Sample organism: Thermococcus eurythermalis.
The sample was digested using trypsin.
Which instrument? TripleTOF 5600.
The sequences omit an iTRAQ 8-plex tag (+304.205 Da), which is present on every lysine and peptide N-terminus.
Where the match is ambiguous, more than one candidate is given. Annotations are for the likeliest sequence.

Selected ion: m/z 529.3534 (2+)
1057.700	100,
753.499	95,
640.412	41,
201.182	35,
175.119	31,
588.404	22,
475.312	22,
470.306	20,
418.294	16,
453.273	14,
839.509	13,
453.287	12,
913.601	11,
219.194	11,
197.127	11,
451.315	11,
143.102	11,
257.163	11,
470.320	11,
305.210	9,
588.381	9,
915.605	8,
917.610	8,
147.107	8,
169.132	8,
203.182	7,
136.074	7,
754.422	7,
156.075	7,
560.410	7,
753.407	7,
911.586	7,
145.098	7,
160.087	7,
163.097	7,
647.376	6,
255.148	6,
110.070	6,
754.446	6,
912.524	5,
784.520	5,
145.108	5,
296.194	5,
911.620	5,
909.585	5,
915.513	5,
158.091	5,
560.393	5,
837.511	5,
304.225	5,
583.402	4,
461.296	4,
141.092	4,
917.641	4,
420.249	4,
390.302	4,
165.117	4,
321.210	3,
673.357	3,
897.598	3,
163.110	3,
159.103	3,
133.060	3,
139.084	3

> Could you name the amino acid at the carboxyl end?
That is arginine (R).

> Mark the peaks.
175.119  y1
470.306  y4
583.402  y5
640.412  y6
418.294  b1
475.312  b2
588.404  b3
784.520  b5
158.091  y1-NH3
257.163  y2-NH3
453.287  y4-NH3
390.302  a1
560.410  a3
1057.700  prec
296.194  int(PVV)
305.210  cleaved tag

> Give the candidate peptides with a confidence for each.
LGIPVVR
Reliability: 0.99

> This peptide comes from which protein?
Lipoate--protein ligase (TEU_01335, A0A097QRI0), residues 64 to 70.